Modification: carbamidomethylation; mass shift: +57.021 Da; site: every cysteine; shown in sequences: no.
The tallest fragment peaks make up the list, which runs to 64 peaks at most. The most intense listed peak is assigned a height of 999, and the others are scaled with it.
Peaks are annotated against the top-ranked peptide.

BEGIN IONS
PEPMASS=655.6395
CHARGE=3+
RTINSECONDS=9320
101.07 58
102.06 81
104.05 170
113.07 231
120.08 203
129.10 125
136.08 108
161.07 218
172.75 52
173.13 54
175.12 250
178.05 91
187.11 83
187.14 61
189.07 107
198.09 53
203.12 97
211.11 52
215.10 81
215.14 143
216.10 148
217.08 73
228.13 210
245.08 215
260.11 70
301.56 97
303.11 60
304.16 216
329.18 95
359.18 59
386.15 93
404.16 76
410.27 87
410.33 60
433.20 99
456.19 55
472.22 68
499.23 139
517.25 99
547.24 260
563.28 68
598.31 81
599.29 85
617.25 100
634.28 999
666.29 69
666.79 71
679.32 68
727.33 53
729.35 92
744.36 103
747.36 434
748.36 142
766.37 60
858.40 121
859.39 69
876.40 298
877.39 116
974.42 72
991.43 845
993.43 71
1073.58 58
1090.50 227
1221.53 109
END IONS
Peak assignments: 175.12 = y1; 304.16 = y2; 433.20 = y3; 547.24 = y4; 634.28 = y5; 747.36 = y6; 876.40 = y7; 991.43 = y8; 1090.50 = y9; 1221.53 = y10; 189.07 = b2; 303.11 = b3; 404.16 = b4; 517.25 = b5; 744.36 = b7; 617.25 = y5-17; 729.35 = y6-18; 859.39 = y7-17; 974.42 = y8-17; 666.29 = y11-18(2+); 666.79 = y11-17(2+); 386.15 = b4-18; 499.23 = b5-18; 598.31 = b6-18; 599.29 = b6-17; 858.40 = b8-17; 161.07 = a2; 187.11 = internal-VD-28; 187.14 = internal-TL-28; 198.09 = internal-NT-18; 215.10 = internal-VD; 215.14 = internal-TL; 216.10 = internal-NT; 217.08 = internal-DE-28; 228.13 = internal-VQ; 245.08 = internal-DE; 260.11 = internal-QM; 329.18 = internal-NTL; 359.18 = internal-VQM; 101.07 = Imm-Q; 102.06 = Imm-E; 104.05 = Imm-M
Leading candidate: GMNTLVQMVDELSNEER
Estimated confidence: 99%
Calculated monoisotopic mass: 1963.8979 Da | Precursor mass error: -0.6 ppm | Matched intensity: 78% | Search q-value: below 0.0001 | From protein: 14-3-3 domain-containing protein (DPMN_187485, A0A9D4I938) | Location: 27-43

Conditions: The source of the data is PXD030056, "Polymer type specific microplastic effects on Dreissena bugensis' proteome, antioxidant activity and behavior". Organism: Dreissena rostriformis bugensis. Sample conditions: material: digestive gland. The digesting enzyme was trypsin. MS used: Q Exactive HF-X.